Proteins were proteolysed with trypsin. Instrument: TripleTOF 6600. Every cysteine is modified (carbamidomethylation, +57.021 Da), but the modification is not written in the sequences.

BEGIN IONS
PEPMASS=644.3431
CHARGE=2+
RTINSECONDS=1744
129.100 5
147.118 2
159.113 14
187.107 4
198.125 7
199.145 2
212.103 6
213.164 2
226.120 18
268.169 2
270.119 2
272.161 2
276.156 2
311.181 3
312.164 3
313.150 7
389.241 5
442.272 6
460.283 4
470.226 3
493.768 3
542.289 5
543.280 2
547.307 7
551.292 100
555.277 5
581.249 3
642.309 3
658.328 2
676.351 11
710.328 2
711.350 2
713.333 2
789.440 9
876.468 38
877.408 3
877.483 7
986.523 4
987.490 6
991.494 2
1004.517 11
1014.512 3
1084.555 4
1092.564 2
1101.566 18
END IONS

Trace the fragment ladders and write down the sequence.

Neutral mass 1286.672 Da (precursor m/z 644.3431, 2+).

y series (read from the C-terminus; start 19.018, water plus a proton):
y2 276.156: +257.138 = a gap, perhaps E + K, or R + T
y3 389.241: +113.085 = L/I
y4 460.283: +71.042 = A
y5 547.307: +87.024 = S
y6 676.351: +129.044 = E
y7 789.440: +113.089 = L/I
y8 876.468: +87.028 = S
y9 1004.517: +128.049 = Q
y10 1101.566: +97.049 = P
From the final y ion to the full peptide (MH+): 186.11 = a gap, perhaps S + V

Combined: [186.11]PQSLESAL[257.138]. These steps give only the mass of each gap. Leu and Ile weigh the same, so both are written L.

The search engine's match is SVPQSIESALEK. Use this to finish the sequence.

186.11: SV, 186.100 by calculation
257.138: EK, 257.138 by calculation
Whole peptide: calculated 1286.672 Da, measured 1286.672.

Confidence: very high, 99%
Fragment annotation:
276.156  y2
389.241  y3
460.283  y4
547.307  y5
676.351  y6
789.440  y7
876.468  y8
1004.517  y9
1101.566  y10
551.292  y10^2
187.107  b2
442.272  y4-H2O
658.328  y6-H2O
986.523  y9-H2O
987.490  y9-NH3
493.768  y9-H2O^2
1084.555  y10-NH3
542.289  y10-H2O^2
159.113  a2
198.125  internal PQ-CO
226.120  internal PQ
272.161  internal SAL
313.150  internal PQS
555.277  internal PQSIE
642.309  internal PQSIES